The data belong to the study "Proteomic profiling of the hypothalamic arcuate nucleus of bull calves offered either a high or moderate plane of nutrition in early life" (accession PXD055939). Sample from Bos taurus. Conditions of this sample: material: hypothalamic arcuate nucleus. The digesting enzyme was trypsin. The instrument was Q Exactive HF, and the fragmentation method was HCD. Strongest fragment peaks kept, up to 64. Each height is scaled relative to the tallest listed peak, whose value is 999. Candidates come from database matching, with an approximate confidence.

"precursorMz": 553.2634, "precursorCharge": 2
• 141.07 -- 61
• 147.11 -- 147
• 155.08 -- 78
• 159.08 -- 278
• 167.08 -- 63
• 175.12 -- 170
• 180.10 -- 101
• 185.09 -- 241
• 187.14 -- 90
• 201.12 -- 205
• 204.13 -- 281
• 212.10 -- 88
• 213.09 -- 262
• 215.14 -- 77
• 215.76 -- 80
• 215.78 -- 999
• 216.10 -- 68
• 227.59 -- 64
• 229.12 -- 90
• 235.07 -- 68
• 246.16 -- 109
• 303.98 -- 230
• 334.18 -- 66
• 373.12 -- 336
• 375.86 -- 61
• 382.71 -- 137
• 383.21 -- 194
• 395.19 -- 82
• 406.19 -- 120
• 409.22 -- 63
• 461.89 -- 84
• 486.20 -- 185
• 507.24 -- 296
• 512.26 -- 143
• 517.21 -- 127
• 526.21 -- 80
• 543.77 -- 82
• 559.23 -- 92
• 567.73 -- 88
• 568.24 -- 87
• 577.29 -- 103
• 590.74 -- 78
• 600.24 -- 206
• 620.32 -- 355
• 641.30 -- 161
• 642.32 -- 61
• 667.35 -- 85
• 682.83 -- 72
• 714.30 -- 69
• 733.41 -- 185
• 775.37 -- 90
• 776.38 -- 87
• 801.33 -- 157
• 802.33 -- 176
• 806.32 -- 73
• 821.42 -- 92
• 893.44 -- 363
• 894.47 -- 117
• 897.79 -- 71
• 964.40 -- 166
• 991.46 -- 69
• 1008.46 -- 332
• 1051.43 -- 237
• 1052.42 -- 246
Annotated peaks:
147.11  y1
204.13  y2
406.19  y4
507.24  y5
620.32  y6
733.41  y7
893.44  y8
1008.46  y9
213.09  b2
373.12  b3
486.20  b4
991.46  y9-NH3
185.09  a2
Rank 1: PDC(cam)IITSDGK
P(correct): 99%
Other contenders: none
Mods: carbamidomethylation on C3
Elemental formula: C45H76N12O18S
Precursor error: +0.1 ppm
Explained intensity: 32%
Bond coverage: 8 of 9
Protein match: Fatty acid-binding protein 5 (FABP5, P55052)
Taxon: Bos taurus
Order not shown by the fragments: S7-D8